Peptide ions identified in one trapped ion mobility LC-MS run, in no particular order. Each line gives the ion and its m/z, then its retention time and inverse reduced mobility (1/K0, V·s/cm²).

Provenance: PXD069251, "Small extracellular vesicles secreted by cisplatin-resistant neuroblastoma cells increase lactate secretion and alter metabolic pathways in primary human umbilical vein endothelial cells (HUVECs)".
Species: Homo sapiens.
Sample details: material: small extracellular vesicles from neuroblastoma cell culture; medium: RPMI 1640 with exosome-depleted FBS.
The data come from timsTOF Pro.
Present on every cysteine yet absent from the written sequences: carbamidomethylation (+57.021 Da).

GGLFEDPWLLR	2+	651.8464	50.2	0.946
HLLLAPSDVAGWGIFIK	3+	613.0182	52.2	0.929
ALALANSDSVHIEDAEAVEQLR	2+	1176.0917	37.0	1.310
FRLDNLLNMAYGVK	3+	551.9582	47.8	0.834
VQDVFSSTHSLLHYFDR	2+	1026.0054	42.1	1.227
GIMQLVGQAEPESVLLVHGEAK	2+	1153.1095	45.5	1.335
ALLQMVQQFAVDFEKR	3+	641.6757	56.0	0.898
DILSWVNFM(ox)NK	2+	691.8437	48.7	0.985
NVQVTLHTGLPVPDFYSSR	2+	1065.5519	41.6	1.225
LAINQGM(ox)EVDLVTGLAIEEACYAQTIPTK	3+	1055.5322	56.4	1.251
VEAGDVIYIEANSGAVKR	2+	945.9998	29.2	1.214
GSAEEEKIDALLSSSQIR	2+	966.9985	36.5	1.167
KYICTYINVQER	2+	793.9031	23.4	1.062
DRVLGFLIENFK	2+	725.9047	47.0	1.018
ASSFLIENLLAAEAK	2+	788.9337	51.4	1.058
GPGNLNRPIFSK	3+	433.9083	19.1	0.749